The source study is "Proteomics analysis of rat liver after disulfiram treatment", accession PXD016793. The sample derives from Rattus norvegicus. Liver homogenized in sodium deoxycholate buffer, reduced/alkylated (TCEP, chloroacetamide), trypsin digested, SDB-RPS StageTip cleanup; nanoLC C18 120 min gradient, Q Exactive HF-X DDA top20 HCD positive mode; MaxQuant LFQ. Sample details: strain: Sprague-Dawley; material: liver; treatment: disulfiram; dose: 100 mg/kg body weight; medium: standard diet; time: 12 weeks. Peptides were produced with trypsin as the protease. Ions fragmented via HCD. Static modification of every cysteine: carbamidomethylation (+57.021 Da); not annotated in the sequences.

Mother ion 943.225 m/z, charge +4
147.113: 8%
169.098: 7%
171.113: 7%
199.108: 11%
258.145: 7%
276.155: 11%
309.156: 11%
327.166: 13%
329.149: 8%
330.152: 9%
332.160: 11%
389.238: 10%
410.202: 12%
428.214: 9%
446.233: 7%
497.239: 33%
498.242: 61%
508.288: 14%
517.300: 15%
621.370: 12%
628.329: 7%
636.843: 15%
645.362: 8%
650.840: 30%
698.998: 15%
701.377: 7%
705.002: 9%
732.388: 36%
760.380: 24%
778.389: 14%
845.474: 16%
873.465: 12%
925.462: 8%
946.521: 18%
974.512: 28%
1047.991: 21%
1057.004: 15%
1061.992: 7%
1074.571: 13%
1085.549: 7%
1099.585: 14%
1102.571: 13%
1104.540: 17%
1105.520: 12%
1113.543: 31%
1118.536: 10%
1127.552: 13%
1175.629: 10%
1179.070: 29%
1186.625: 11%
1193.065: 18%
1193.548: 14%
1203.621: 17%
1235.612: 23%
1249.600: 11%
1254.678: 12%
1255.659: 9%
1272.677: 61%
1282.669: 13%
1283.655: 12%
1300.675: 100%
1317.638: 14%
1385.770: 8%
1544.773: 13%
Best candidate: no reliable match
Neutral mass: 3768.871 Da